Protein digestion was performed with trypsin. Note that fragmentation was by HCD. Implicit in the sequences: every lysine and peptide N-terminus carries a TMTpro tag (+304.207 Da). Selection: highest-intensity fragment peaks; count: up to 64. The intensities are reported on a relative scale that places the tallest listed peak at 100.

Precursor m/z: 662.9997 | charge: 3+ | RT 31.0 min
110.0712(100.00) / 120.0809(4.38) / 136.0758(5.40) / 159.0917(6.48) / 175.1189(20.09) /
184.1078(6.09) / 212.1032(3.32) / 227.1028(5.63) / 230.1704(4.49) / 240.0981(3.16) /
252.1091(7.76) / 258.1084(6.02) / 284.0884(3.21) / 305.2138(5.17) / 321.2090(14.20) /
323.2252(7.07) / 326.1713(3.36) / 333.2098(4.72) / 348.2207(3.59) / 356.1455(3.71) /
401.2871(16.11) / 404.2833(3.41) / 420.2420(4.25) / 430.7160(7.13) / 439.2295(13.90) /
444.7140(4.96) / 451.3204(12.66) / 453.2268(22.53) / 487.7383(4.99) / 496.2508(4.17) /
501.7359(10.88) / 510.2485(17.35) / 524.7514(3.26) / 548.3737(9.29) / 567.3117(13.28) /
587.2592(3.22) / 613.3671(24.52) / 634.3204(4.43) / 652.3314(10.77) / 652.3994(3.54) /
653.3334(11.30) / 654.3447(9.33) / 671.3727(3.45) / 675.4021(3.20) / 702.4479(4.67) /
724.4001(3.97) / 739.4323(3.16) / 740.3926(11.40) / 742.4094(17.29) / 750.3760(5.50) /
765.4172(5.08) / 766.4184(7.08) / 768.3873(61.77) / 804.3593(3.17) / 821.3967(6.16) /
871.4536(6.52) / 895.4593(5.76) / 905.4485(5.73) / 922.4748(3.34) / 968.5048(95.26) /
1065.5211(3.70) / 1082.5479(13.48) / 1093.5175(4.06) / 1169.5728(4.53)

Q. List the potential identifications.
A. FDSNHNPEEPDIIR - 0.99

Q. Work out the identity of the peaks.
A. 110.0712 is Imm-H, 120.0809 is Imm-F, 175.1189 is y(1), 184.1078 is internal-NP-CO, 212.1032 is internal-NP, 227.1028 is internal-PE, 252.1091 is internal-NH, 305.2138 is whole tag, 326.1713 is internal-PDI, 356.1455 is internal-PEE, 401.2871 is y(3), 444.7140 is b(5)-NH3^2, 453.2268 is b(5)^2, 501.7359 is b(6)-NH3^2, 510.2485 is b(6)^2, 567.3117 is b(2), 613.3671 is y(5), 654.3447 is b(3), 724.4001 is y(6)-H2O, 740.3926 is a(4), 742.4094 is y(6), 750.3760 is b(4)-H2O, 768.3873 is b(4), 871.4536 is y(7), 905.4485 is b(5), 968.5048 is y(8), 1065.5211 is y(9)-NH3, 1082.5479 is y(9)

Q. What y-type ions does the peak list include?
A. y1, y3, y5, y6, y7, y8 and y9.

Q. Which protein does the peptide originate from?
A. Erbin (Erbin, Q80TH2), residues 943 to 956.